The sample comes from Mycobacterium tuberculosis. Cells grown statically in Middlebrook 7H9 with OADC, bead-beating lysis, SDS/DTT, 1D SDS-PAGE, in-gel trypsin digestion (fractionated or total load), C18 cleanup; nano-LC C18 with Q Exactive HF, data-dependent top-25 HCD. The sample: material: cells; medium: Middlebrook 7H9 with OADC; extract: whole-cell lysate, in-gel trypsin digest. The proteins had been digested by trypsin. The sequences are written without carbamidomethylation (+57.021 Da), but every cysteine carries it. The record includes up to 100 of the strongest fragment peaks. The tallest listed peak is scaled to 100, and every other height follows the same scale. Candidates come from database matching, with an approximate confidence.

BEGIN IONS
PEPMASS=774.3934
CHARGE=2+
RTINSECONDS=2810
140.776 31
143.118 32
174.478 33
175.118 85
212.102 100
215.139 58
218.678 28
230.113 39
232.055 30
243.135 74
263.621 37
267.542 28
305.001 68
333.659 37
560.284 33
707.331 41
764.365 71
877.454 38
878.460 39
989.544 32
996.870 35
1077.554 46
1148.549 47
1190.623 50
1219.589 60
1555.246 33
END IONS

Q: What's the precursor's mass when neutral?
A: By the relation M = (m/z − 1.00728) × 2, M is 1546.772 Da.

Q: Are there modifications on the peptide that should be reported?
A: Modifications to report: none.

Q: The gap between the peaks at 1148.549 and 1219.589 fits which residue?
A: The gap is 71.040, which matches alanine (A), residue mass 71.037.

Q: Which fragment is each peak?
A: y1 175.118 | b3-18 212.102 | int EL-28 215.139 | b3 230.113 | int EL 243.135 | y6 560.284 | y8 764.365 | y9 877.454 | y9 M+1 878.460 | y11 1077.554 | y12 1148.549 | y13 1219.589

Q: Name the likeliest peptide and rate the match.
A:
  GTAVAAAELGFAAGADR (99%)

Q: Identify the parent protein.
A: 2-isopropylmalate synthase (leuA, P9WQB3), residues 291 to 307.

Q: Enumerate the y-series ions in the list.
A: y1, y6, y8, y9, y11, y12 and y13.

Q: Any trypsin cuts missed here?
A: It has none.